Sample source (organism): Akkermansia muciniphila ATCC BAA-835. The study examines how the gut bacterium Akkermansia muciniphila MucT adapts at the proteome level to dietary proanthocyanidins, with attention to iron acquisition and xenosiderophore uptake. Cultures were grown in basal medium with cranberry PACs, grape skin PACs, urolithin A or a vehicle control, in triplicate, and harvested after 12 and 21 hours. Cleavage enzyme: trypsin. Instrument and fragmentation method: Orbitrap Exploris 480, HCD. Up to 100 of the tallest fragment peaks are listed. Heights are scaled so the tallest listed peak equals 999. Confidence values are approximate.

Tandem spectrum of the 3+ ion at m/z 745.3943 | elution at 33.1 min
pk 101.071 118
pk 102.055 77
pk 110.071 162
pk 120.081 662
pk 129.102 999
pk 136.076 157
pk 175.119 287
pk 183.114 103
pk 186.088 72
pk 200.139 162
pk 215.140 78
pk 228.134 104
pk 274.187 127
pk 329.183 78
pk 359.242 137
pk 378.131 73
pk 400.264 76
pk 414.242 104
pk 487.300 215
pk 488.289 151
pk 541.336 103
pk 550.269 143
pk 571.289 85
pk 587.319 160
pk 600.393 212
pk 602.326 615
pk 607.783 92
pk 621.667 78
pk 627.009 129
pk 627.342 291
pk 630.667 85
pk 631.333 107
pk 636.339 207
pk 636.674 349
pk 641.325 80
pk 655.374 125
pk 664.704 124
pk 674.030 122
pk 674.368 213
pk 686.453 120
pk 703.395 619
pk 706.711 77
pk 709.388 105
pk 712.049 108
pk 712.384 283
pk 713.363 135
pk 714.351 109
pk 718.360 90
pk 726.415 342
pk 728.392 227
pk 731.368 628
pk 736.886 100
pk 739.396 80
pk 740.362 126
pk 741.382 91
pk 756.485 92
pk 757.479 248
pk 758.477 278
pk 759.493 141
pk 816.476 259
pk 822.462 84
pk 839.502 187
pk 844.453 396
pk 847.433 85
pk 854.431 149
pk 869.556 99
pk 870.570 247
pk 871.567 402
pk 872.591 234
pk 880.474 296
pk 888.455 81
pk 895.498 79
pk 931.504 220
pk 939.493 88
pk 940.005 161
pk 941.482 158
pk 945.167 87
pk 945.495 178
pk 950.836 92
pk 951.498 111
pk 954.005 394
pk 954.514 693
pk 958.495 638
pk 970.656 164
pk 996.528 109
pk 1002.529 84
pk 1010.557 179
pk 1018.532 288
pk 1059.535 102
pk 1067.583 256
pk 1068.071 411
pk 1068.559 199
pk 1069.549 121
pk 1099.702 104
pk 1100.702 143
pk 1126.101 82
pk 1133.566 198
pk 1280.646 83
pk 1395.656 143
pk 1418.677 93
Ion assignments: E immonium 102.055 | F immonium 120.081 | y_1-H2O 129.102 | b_2-NH3 183.114 | b_2 200.139 | b_3 329.183 | DFD internal 378.131 | y_3 400.264 | y_4 487.300 | b_5 541.336 | y_5 600.393 | b_6 655.374 | y_6 703.395 | b_7-NH3 709.388 | b_7 726.415 | precursor-H2O^3 739.396 | y_7 816.476 | b_8-NH3 822.462 | b_8 839.502 | y_8 931.504 | b_9 954.514 | y_9 1018.532 | y_10 1133.566 | y_11 1280.646 | y_12 1395.656 | b_13 1418.677
Best match: KAEVLNAIDFDSDLCISRPK (confidence 90%)
Calculated mass: 2233.1413 Da; Error: +8.9 ppm; Bond coverage: 15 of 19; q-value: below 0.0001; From protein: Methionine--tRNA ligase (Amuc_2103, B2UPN4); Position in protein: 200-219; Organism: Akkermansia muciniphila; Neutral mass: 2233.161 Da